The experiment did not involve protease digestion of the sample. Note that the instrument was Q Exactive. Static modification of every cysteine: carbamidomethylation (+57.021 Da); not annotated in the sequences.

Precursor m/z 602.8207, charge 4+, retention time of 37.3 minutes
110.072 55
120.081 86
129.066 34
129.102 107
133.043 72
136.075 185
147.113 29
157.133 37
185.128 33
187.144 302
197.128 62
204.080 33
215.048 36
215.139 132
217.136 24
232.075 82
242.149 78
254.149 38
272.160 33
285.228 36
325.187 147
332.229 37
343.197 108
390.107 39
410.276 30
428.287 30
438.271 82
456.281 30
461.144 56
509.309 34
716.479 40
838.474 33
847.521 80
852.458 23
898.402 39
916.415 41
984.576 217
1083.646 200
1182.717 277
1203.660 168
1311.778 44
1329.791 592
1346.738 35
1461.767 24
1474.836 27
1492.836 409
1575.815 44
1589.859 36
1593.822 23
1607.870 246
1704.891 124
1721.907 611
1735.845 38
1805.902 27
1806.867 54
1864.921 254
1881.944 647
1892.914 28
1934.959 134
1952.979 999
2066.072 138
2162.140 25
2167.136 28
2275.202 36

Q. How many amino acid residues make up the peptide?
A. The peptide is 21 residues long.

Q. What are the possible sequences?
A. AGLTIACNDYFVVHMKQKGKK (prob. 99%)

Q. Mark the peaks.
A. y1 147.11; y3 332.23; y6 716.48; y7 847.52; y8 984.58; y9 1083.65; y10 1182.72; y11 1329.79; y12 1492.84; y13 1607.87; y14 1721.91; y15 1881.94; y16 1952.98; y17 2066.07; b2 129.07; b3 242.15; b4 343.20; b5 456.28; b9 916.42; y1-H2O 129.10; y13-H2O 1589.86; y14-NH3 1704.89; y14-H2O 2+ 852.46; y15-NH3 1864.92; y16-H2O 1934.96; b4-H2O 325.19; b5-H2O 438.27; b6-H2O 509.31; b9-H2O 898.40; a5 428.29; int(IA-CO) 157.13; int(IA) 185.13; int(LT-CO) 187.14; int(LT-H2O) 197.13; int(AC-CO) 204.08; int(LT) 215.14; int(AC) 232.08; int(GLT-H2O) 254.15; int(GLT) 272.16; int(CND) 390.11; int(ACND) 461.14; imm H 110.07; imm F 120.08; imm C(cam) 133.04; imm Y 136.08

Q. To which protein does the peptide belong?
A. Protein S100-A10 (S100A10, P60903), residues 77 to 97.

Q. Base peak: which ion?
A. m/z 1952.979 is y16: the last 16 residues (ACNDYFVVHMKQKGKK), charge 1+.

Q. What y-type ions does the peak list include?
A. y1, y3, y6, y7, y8, y9, y10, y11, y12, y13, y14, y15, y16 and y17.

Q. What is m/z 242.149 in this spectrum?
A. At m/z 242.149: b3, corresponding to the first 3 residues (AGL), charge 1+.